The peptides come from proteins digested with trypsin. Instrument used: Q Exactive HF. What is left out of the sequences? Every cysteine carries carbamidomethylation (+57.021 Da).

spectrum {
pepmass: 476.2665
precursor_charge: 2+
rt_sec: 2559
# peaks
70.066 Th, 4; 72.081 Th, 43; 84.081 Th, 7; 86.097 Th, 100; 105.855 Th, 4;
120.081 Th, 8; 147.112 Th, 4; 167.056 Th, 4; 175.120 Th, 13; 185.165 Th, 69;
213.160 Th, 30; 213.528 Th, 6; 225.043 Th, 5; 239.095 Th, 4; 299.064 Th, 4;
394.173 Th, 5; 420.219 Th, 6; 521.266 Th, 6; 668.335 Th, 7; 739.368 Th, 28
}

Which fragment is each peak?
y1 = 175.12, y4 = 420.22, y5 = 521.27, y6 = 668.34, y7 = 739.37, b2 = 213.16, a2 = 185.17, imm. V = 72.08, imm. L/I = 86.10, imm. F = 120.08

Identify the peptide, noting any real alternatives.
VIAFTGSTR, 99%

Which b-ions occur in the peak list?
b2.